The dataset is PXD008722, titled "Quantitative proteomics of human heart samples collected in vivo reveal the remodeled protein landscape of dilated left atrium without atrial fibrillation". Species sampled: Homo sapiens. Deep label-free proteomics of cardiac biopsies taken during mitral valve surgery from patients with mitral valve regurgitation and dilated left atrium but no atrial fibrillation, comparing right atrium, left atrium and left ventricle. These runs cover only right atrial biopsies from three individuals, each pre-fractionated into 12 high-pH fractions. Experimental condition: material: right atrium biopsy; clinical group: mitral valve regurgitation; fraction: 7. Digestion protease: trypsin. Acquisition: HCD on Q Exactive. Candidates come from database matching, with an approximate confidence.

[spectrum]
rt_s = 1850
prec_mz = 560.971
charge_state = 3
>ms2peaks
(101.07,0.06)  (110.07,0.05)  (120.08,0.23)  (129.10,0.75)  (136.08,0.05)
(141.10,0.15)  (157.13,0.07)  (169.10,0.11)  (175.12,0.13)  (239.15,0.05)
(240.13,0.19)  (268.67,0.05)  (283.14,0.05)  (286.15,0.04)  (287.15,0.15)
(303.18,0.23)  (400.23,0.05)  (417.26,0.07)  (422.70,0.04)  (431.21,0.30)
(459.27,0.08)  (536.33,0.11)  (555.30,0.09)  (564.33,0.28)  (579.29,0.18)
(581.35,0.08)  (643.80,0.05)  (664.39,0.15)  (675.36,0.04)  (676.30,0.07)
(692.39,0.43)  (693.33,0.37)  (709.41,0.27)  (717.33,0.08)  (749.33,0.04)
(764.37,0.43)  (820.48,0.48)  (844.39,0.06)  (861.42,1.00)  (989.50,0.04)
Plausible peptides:
1. FRLFQKPANFEQR, high
Theoretical neutral mass: 1679.8896 Da
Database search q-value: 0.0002
Protein's organism: Homo sapiens
Residues the ladder does not order: F1-L3, F10-E11
Peak assignments: y1 +R (175.12); y2 +Q (303.18); y4 +FE (579.29); y5 +N (693.33); y6 +A (764.37); y7 +P (861.42); y7^2 (431.21); b3 +FRL (417.26); b4 +F (564.33); b5 +Q (692.39); b6 +K (820.48); b7^2 +P (459.27); y2-NH3 (286.15); y5-NH3 (676.30); y7-NH3 (844.39); y7-NH3^2 (422.70); b2-NH3 (287.15); b3-NH3 (400.23); b5-NH3 (675.36); a4 (536.33); a5 (664.39); precursor-NH3^3 (555.30); internal PA-CO (141.10); internal PA (169.10); internal PAN (283.14); imm. Q (101.07); imm. F (120.08)